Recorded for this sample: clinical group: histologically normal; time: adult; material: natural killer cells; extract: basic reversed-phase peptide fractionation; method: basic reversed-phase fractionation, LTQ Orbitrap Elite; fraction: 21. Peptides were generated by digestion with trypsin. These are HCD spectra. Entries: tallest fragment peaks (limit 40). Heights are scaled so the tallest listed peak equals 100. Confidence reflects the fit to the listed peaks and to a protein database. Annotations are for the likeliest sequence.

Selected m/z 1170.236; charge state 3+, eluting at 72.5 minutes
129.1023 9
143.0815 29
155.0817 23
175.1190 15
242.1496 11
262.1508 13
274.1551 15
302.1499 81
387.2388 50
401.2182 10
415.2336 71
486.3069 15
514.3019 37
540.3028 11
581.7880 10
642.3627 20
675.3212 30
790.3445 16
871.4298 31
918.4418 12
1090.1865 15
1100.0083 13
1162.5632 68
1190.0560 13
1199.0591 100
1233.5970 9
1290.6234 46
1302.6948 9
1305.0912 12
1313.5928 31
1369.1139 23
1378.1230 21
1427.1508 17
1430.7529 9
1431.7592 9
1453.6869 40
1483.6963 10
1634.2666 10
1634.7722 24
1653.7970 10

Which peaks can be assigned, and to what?
  143.0815 b1
  155.0817 int PG
  175.1190 y1
  242.1496 b2
  262.1508 y2
  302.1499 int PGF
  401.2182 int VPGF
  415.2336 int PGFI
  514.3019 int PGFIV
  581.7880 y9²⁺
  642.3627 int PGFIVQ
  675.3212 y5
  790.3445 y6
  918.4418 y7
  1100.0083 y21²⁺
  1162.5632 y9
  1190.0560 y23-H2O²⁺
  1199.0591 y23²⁺
  1233.5970 y10
  1290.6234 y11
  1305.0912 y26-NH3²⁺
  1313.5928 y26²⁺
  1369.1139 y27-NH3²⁺
  1427.1508 y28²⁺
  1453.6869 y12
  1483.6963 y29²⁺
  1634.2666 y32²⁺
  1634.7722 y32²⁺+i
  1653.7970 y14

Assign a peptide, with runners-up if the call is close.
[Carbamyl]-VVPGFIVQGGDPTGTGSGGESIYGAPFKDEFHSR (confidence 0.99)